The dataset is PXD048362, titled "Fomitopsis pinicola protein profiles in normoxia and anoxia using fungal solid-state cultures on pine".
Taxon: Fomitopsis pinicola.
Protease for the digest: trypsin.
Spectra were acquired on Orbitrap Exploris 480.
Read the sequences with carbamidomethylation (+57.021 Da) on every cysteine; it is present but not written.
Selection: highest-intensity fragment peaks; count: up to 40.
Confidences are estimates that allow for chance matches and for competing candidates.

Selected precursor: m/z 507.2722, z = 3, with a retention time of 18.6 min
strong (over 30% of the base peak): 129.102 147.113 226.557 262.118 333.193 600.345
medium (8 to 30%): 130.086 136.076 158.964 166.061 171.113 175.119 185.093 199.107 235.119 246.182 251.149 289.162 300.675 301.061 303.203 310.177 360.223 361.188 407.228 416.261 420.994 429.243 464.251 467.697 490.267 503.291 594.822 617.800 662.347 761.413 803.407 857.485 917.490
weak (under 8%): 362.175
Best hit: PPHPFESKPSVAAR
ID confidence: 0.90
Theoretical neutral mass: 1518.7943 Da | Backbone bonds with an ion: 5 of 13 | From protein: Uncharacterized protein (FOMPIDRAFT_161733, S8FP49) | Location: 3-16 | Precursor neutral mass: 1518.795 Da | Residues whose order the peaks leave open: P1-H3, P4-K8, V11-A13
Fragment annotation: 175.119 (y1), 300.675 (y6++), 416.261 (y4), 464.251 (y9-NH3++), 503.291 (y5), 594.822 (y11++), 600.345 (y6)